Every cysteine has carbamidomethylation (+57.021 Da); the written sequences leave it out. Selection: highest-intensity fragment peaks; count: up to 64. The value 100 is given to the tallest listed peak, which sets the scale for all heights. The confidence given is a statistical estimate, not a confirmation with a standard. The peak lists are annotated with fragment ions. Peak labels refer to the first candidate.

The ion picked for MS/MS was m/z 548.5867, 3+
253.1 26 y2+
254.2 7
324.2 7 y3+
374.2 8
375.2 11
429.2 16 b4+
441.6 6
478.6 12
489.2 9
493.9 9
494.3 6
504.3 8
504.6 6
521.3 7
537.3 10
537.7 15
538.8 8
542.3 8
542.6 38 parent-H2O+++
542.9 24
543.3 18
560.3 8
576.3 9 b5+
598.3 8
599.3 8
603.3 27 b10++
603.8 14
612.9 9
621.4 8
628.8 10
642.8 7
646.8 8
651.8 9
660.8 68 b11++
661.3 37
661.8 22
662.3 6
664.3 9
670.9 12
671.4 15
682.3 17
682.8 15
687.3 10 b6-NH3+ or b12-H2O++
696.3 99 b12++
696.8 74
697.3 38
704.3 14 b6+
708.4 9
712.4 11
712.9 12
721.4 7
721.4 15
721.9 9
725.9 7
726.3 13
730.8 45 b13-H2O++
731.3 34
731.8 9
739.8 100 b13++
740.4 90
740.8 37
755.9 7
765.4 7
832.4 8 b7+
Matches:
#1 SRGQM[Oxidation]QKPFEDASF | 0.99
Modified residues: oxidation on M5
Share of listed intensity explained: 38%
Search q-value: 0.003
Protein match: Peptidyl-prolyl cis-trans isomerase NIMA-interacting 1 (PIN1, Q13526)
Order taken from the database: S1-Q4, P8-E10

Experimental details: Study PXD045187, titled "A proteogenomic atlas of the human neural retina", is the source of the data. The sample material stems from Homo sapiens. Sample conditions: material: neural retina; clinical group: healthy (no visual impairment). Digestion protease: chymotrypsin. Instrument = timsTOF Pro 2. The fragment scans are low resolution (about ±0.5 m/z).